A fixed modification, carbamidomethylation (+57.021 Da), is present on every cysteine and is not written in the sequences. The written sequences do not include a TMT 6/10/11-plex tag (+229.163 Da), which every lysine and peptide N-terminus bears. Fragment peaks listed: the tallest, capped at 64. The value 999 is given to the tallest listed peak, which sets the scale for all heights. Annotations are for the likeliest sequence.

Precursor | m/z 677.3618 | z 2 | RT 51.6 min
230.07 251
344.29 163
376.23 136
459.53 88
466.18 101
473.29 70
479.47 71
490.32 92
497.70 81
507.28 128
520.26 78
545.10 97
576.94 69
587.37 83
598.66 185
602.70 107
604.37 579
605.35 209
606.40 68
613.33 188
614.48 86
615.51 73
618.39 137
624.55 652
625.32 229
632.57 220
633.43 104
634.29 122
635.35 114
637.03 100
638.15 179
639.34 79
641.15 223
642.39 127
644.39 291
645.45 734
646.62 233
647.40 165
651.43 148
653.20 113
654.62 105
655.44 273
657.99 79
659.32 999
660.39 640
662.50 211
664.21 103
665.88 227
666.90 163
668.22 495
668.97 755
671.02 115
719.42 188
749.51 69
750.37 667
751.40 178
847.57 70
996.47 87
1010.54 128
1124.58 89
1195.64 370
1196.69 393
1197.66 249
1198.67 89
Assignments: 344.29: b1+ | 376.23: y1+ | 473.29: y2-NH3+ | 479.47: a2+ | 490.32: y2+ or b2-NH3+ | 507.28: b2+ | 587.37: y3-NH3+ | 604.37: y3+ | 605.35: y3+ 13C | 618.39: b3-NH3+ | 668.22: precursor-H2O++ | 719.42: y4+ | 750.37: b4+ | 751.40: b4+ 13C | 1010.54: y6+
First choice: NYQDNNK
Match probability: 99%
Alternatives: n/a
Modifications: only the fixed ones
Formula: C52[13C]8H94N14[15N]2O19
Theoretical neutral mass: 1352.7090 Da
Backbone bonds with an ion: 5 of 6
Protein match: Shugoshin 1 (SGO1, Q5FBB7)
Observed mass: 1352.709 Da
Residues whose order the peaks leave open: none

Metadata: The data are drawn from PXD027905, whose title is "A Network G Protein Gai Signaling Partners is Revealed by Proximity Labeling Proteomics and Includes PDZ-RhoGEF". Material from Homo sapiens was analysed. Proteins were cut into peptides with trypsin. The instrument was Orbitrap Fusion, and the fragmentation method was CID. The fragment scans are low resolution (about ±0.5 m/z).